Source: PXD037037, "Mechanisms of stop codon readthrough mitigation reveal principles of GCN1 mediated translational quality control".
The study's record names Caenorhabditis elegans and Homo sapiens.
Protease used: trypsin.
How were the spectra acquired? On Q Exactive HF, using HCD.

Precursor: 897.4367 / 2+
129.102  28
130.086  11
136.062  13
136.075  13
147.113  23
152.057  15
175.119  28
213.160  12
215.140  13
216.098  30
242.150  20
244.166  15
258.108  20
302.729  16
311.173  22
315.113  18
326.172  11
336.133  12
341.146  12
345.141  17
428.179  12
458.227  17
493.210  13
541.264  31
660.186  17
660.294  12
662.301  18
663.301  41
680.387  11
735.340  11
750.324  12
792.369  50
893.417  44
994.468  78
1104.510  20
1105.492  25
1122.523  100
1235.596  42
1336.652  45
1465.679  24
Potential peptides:
1) LSQETIQTTGSAIQ(deam)C(cam)R (0.95)
PTMs: deamidation on Q14 and carbamidomethylation on C15 | Calculated mass: 1792.8625 Da | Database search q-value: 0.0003 | Precursor neutral mass: 1792.859 Da | Order not shown by the fragments: L1-Q3, S11-C15
Peak identities: 175.119 = y1, 215.140 = internal-TI, 216.098 = internal-SQ, 242.150 = internal-IQ, 258.108 = internal-QE, 311.173 = b3-H2O, 345.141 = internal-SQE, 458.227 = b4, 541.264 = b5-H2O, 735.340 = y6, 792.369 = y7, 893.417 = y8, 994.468 = y9, 1104.510 = y10-H2O, 1105.492 = y10-NH3, 1122.523 = y10, 1235.596 = y11, 1336.652 = y12, 1465.679 = y13